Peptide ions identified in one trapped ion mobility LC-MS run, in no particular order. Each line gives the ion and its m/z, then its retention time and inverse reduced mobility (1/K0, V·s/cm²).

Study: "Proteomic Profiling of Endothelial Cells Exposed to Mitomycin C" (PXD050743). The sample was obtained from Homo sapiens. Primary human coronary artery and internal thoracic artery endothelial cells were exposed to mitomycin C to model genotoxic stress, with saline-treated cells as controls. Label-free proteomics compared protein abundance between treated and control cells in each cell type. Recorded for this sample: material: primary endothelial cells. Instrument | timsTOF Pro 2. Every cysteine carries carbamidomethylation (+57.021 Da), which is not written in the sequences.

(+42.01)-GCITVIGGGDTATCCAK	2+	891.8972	34.7	1.192
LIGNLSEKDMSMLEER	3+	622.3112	37.4	0.873
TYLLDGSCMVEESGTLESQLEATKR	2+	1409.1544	49.8	1.427
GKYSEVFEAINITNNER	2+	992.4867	38.9	1.168
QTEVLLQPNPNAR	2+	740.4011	23.0	1.025
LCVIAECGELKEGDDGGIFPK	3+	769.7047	41.2	1.005
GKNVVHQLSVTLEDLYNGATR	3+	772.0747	52.2	0.949
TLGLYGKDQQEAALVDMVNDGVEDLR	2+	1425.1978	55.9	1.434
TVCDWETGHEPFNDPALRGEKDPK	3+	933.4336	26.0	1.003
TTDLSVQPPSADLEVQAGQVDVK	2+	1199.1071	40.9	1.282
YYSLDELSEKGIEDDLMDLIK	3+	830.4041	61.5	1.073
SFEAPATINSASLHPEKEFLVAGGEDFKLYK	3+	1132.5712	49.3	1.297
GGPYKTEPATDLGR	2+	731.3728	12.6	1.008
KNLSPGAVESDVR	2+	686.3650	14.4	0.976
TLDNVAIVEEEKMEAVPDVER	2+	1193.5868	40.7	1.342
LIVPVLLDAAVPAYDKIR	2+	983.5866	59.6	1.303
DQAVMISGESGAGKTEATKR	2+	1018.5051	11.5	1.247
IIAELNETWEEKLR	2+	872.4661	39.1	1.159
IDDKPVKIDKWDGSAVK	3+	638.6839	19.2	0.885
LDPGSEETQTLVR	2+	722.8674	20.9	0.987
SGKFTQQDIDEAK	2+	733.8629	10.7	1.032
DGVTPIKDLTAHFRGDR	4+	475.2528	32.5	0.780
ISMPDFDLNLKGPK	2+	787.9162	46.4	1.078
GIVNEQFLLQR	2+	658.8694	39.6	0.969
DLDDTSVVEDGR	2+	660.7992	18.1	0.950
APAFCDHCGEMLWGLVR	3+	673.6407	50.8	0.877
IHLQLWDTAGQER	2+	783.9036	35.3	1.054
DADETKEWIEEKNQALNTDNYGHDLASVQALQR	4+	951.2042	40.8	1.092
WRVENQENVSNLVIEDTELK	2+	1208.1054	42.7	1.278
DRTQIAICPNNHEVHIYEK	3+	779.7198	21.7	0.933
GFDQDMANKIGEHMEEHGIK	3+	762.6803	28.4	1.030
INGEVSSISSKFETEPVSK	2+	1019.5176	28.0	1.307
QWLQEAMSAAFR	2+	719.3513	53.5	1.012
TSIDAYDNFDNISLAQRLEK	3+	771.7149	44.6	1.007
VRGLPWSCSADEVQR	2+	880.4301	25.9	1.121
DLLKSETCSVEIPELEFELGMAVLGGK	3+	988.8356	62.8	1.235
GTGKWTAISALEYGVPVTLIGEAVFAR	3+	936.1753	62.6	1.190
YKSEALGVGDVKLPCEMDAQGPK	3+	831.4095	34.1	0.981
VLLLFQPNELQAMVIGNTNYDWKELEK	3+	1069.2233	62.0	1.267
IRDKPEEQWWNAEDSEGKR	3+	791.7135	17.8	0.978
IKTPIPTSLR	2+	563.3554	24.7	0.925
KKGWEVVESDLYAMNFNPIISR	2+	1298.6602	54.4	1.351
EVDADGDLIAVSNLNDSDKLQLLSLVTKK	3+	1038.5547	56.5	1.264
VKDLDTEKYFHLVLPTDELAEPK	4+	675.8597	49.9	0.940
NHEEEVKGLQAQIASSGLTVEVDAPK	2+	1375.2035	38.1	1.369